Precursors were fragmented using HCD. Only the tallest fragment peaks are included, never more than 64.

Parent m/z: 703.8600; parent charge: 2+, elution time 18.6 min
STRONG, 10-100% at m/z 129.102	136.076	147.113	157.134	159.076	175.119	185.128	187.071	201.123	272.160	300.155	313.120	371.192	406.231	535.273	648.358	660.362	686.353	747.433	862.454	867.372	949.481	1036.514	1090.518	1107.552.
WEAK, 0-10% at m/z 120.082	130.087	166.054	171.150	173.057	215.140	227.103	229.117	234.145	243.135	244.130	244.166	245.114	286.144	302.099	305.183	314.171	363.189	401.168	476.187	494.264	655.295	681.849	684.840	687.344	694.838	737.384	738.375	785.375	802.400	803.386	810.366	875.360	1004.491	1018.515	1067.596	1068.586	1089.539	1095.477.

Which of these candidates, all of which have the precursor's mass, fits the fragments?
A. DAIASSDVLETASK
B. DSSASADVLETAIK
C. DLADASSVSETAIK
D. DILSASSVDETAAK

A, sequence DAIASSDVLETASK. Tally of matched b and y ions: 14 for A, 1 for B, 6 for C and 2 for D.

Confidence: highly likely, 90%
Peak assignments: 147.11 is y1; 234.15 is y2; 305.18 is y3; 406.23 is y4; 535.27 is y5; 648.36 is y6; 747.43 is y7; 862.45 is y8; 949.48 is y9; 1036.51 is y10; 1107.55 is y11; 187.07 is b2; 300.16 is b3; 371.19 is b4; 129.10 is y1-H2O; 130.09 is y1-NH3; 1018.52 is y10-H2O; 1089.54 is y11-H2O; 1090.52 is y11-NH3; 159.08 is a2; 272.16 is a3; 157.13 is internal AI-CO; 185.13 is internal AI; 215.14 is internal LE-CO; 243.14 is internal LE